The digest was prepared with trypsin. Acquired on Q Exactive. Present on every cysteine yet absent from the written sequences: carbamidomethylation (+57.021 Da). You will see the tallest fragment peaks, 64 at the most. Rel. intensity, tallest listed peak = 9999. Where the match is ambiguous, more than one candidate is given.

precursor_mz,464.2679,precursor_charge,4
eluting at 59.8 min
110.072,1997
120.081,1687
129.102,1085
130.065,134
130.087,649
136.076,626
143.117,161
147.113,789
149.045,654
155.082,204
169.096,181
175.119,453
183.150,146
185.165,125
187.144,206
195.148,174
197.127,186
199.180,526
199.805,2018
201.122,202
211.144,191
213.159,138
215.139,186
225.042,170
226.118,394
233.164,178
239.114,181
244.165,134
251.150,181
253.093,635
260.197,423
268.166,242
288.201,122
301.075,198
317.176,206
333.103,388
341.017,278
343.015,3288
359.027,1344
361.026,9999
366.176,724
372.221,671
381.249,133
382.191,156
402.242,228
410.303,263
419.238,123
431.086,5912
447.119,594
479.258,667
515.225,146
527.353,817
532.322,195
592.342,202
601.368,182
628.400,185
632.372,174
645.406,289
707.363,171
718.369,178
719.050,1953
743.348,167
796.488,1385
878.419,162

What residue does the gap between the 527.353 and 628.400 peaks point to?
Here the gap is 101.047, a match for threonine (T) with its residue mass of 101.048.

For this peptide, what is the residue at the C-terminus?
K (lysine).

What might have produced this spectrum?
#1 LLDHIIDTHPATPGILK (0.99)

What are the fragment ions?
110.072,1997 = H immonium
120.081,1687 = none
129.102,1085 = y(1)-H2O
130.065,134 = none
130.087,649 = y(1)-NH3
136.076,626 = none
143.117,161 = none
147.113,789 = y(1)
149.045,654 = none
155.082,204 = none
169.096,181 = none
175.119,453 = none
183.150,146 = none
185.165,125 = none
187.144,206 = y(3)^2
195.148,174 = none
197.127,186 = none
199.180,526 = a(2)
199.805,2018 = none
201.122,202 = none
211.144,191 = none
213.159,138 = none
215.139,186 = none
225.042,170 = none
226.118,394 = none
233.164,178 = none
239.114,181 = none
244.165,134 = none
251.150,181 = none
253.093,635 = none
260.197,423 = y(2)
268.166,242 = none
288.201,122 = none
301.075,198 = none
317.176,206 = none
333.103,388 = none
341.017,278 = none
343.015,3288 = none
359.027,1344 = none
361.026,9999 = none
366.176,724 = none
372.221,671 = none
381.249,133 = none
382.191,156 = none
402.242,228 = none
410.303,263 = none
419.238,123 = none
431.086,5912 = none
447.119,594 = none
479.258,667 = b(4)
515.225,146 = none
527.353,817 = y(5)
532.322,195 = none
592.342,202 = b(5)
601.368,182 = none
628.400,185 = y(6)
632.372,174 = none
645.406,289 = none
707.363,171 = none
718.369,178 = none
719.050,1953 = none
743.348,167 = none
796.488,1385 = y(8)
878.419,162 = none

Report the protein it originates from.
FGGY carbohydrate kinase domain-containing protein (LOC411100, A0A7M7R8J9), residues 329 to 345.